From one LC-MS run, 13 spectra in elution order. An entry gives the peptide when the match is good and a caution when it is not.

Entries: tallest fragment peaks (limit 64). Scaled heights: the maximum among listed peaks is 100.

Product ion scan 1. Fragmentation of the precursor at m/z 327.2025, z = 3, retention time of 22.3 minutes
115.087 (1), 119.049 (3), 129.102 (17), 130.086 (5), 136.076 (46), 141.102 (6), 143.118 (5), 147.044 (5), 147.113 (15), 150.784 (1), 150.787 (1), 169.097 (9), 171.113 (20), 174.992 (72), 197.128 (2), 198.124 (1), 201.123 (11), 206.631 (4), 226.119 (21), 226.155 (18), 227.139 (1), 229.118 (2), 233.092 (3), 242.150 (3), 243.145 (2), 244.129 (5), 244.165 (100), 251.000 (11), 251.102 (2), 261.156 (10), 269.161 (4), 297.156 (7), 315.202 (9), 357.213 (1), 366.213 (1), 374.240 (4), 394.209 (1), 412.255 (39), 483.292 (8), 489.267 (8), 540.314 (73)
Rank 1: not identified

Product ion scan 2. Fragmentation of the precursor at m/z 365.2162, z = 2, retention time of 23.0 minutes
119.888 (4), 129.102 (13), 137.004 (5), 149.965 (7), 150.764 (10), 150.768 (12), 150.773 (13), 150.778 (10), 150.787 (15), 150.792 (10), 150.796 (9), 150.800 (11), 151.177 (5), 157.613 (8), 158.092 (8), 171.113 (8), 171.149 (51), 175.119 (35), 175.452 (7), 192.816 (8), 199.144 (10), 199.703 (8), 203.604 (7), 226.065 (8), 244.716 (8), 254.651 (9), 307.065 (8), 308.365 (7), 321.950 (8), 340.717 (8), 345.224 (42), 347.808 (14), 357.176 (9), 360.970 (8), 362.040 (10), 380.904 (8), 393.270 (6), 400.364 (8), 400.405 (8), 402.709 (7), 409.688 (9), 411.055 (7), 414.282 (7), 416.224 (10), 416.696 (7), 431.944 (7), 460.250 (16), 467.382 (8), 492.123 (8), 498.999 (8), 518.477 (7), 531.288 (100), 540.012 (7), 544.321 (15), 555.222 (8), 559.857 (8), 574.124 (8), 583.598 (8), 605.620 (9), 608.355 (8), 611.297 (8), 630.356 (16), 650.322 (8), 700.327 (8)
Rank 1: VVADAVR (confidence 0.85) or something unlisted (confidence 0.15)
Chemical formula: C31H56N10O10
Order not fixed by the main ion series: A5-V6
Labelled peaks:
* 175.12 = y1
* 345.22 = y3
* 460.25 = y4
* 531.29 = y5
* 630.36 = y6
* 199.14 = b2
* 158.09 = y1-NH3
* 171.15 = a2
* 357.18 = VADA internal

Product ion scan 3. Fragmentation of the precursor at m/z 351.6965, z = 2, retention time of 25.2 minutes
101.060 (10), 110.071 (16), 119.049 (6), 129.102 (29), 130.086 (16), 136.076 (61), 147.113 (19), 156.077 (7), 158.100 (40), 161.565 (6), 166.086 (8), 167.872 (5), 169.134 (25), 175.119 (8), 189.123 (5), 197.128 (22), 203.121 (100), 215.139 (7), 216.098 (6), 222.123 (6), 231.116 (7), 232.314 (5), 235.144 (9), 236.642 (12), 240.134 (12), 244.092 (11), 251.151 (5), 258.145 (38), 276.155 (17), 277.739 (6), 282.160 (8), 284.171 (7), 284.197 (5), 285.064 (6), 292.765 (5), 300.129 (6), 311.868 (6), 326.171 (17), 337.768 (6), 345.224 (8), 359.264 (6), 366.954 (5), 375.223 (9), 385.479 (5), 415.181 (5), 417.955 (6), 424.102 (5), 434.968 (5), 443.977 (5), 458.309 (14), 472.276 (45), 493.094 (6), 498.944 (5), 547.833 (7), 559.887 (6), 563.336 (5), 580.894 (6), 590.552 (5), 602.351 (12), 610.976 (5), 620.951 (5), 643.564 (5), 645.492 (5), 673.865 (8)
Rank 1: unassigned

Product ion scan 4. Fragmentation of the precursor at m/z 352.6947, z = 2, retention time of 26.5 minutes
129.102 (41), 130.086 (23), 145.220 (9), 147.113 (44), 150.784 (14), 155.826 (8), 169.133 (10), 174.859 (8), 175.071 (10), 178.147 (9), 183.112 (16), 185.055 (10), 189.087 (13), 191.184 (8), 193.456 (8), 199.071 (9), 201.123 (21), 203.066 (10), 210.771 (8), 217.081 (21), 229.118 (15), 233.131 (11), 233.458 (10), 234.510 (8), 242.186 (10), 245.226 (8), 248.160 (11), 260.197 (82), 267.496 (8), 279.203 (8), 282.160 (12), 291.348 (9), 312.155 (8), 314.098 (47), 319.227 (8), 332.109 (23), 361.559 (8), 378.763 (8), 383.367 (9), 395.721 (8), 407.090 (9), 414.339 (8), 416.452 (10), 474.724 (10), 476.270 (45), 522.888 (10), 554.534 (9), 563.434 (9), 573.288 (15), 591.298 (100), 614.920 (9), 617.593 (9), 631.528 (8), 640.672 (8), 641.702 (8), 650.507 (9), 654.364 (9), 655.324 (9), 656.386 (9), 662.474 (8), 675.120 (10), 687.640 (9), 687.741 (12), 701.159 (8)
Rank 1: no peptide assigned

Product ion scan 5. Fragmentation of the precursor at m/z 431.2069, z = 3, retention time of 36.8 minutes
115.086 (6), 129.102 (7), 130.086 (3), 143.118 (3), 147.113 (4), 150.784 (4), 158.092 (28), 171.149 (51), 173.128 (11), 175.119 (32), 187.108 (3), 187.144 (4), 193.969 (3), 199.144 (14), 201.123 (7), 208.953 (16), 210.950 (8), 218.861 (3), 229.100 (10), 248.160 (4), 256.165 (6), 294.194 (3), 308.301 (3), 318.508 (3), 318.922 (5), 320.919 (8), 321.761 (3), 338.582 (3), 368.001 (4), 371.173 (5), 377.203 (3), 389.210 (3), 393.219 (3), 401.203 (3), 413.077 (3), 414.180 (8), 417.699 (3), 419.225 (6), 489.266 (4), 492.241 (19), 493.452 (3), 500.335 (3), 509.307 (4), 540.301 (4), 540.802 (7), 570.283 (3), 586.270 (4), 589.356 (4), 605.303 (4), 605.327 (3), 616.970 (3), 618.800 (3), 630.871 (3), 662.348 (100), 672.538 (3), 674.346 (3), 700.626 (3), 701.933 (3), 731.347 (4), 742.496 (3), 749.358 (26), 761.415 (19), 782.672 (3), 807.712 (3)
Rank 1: unassigned

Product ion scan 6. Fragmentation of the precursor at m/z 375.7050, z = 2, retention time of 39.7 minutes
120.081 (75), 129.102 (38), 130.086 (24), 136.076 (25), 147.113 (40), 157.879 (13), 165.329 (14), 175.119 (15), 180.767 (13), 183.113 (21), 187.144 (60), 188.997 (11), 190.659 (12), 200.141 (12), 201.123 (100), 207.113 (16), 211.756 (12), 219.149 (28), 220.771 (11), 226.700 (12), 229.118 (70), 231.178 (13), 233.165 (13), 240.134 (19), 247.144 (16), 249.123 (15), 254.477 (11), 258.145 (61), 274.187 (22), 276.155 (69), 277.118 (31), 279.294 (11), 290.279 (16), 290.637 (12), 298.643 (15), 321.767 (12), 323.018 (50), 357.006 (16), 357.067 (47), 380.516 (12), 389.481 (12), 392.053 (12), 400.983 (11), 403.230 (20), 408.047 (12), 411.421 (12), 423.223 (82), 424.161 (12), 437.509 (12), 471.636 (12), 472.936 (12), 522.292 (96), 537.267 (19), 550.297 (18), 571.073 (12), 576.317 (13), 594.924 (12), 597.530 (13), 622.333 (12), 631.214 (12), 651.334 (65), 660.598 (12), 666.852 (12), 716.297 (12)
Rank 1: not identified

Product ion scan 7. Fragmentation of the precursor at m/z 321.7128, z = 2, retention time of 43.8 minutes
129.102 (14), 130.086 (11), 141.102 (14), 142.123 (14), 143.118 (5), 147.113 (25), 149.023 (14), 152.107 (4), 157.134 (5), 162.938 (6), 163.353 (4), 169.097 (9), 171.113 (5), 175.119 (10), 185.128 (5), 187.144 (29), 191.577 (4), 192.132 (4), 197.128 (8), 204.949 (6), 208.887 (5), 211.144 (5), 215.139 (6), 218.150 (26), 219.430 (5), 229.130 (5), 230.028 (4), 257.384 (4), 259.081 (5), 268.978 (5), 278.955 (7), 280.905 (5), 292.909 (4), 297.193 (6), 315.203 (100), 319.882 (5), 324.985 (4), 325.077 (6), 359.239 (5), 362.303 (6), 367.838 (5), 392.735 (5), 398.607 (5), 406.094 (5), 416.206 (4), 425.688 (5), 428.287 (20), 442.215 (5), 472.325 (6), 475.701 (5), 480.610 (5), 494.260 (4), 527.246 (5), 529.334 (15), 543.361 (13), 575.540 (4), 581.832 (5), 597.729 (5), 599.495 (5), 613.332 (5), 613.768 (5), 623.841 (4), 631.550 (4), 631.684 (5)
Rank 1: unassigned

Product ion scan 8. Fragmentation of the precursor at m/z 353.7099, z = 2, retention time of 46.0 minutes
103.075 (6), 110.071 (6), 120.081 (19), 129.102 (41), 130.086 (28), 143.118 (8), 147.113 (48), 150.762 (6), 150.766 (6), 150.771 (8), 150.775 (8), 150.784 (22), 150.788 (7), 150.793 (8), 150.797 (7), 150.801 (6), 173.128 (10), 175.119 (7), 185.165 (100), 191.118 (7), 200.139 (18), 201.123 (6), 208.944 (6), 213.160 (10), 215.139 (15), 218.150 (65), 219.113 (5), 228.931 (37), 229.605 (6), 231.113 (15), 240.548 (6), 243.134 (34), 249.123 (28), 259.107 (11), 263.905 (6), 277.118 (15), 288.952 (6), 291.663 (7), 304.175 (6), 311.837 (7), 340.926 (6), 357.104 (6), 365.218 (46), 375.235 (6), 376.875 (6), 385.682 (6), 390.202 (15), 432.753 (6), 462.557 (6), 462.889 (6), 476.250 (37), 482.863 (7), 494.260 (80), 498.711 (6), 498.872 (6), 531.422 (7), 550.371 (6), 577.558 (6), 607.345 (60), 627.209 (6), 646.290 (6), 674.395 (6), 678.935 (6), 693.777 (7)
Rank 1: no confident match

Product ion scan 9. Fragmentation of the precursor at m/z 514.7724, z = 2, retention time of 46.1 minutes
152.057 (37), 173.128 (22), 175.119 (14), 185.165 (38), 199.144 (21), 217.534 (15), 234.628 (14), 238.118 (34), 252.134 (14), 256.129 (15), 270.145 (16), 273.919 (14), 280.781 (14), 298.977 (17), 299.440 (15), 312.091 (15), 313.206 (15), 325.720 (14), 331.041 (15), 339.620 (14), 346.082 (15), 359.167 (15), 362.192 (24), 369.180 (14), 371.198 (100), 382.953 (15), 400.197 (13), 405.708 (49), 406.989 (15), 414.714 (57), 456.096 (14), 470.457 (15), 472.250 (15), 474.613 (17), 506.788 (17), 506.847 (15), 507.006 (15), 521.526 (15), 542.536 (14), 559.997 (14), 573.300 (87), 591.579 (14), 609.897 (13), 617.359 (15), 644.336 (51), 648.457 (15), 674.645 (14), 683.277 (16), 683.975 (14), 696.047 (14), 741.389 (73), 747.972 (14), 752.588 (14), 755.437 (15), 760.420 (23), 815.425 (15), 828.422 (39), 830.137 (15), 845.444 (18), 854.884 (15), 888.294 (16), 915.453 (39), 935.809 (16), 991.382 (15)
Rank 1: unassigned

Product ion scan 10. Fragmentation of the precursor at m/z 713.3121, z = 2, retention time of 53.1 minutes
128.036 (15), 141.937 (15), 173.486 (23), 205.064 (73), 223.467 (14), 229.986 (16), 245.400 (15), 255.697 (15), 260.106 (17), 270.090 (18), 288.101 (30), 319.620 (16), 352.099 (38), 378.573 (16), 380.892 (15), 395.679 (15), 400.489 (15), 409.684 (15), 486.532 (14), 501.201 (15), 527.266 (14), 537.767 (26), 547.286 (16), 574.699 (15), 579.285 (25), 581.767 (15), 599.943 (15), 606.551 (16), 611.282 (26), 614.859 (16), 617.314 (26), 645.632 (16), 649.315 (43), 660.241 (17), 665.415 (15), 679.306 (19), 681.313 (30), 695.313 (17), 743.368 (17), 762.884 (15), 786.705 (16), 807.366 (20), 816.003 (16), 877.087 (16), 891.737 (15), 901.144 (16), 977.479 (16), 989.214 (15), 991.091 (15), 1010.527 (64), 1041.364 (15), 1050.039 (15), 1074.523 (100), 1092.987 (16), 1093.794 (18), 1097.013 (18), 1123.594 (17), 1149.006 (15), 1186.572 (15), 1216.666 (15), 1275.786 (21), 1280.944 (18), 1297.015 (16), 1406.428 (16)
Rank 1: no confident match

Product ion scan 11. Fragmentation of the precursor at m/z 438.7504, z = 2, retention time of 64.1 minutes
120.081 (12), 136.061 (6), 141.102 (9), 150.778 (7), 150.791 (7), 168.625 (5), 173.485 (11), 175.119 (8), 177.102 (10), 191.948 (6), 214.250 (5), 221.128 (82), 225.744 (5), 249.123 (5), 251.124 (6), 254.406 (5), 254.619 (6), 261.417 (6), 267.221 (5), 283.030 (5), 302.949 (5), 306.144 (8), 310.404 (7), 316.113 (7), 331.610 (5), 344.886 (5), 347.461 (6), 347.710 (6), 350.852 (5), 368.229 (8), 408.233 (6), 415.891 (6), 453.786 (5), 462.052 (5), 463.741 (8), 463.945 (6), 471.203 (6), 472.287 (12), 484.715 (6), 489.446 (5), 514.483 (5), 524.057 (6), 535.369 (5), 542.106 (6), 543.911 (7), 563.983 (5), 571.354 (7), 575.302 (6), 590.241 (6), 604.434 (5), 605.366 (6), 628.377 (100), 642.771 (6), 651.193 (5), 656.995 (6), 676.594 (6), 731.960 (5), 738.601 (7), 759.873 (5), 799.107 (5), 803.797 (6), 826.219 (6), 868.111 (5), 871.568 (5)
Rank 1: unidentified

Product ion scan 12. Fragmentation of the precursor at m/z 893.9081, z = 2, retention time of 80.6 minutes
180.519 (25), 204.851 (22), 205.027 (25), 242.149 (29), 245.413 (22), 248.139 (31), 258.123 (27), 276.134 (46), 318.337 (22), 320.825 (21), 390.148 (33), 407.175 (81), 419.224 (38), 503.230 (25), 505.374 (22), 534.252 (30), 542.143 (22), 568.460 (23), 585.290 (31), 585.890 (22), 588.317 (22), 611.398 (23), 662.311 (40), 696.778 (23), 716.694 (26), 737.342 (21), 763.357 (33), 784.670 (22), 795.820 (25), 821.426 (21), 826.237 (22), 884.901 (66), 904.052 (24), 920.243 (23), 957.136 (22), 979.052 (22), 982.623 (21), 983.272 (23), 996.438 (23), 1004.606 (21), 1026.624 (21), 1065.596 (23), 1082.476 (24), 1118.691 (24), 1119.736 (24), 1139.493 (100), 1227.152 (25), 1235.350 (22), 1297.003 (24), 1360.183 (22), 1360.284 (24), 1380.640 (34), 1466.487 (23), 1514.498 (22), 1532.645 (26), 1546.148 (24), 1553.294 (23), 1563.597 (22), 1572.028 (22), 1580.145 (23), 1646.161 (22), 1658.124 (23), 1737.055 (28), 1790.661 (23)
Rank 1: unassigned

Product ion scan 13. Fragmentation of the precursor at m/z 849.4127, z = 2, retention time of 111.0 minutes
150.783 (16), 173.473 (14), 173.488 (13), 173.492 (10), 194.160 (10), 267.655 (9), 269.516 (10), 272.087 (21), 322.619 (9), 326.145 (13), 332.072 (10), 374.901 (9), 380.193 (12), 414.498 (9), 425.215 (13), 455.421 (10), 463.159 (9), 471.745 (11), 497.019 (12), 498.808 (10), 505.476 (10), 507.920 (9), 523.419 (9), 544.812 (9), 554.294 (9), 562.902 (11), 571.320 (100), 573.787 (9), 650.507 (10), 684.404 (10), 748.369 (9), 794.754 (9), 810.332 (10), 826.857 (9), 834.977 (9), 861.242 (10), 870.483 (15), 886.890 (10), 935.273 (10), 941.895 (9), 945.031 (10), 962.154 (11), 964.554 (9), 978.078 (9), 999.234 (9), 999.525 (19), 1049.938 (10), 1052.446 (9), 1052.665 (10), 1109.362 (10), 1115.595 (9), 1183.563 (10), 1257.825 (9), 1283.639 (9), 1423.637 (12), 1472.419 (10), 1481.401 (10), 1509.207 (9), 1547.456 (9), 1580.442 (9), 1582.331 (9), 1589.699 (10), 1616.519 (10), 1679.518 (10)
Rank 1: unidentified

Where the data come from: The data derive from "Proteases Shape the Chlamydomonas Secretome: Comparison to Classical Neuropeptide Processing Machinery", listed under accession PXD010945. Sample: Chlamydomonas reinhardtii. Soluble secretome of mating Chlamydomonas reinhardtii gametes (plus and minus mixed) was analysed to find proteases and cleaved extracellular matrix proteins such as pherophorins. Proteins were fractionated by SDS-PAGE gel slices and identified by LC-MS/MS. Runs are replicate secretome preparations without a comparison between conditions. The protease used was trypsin. Instrument used: Orbitrap Fusion.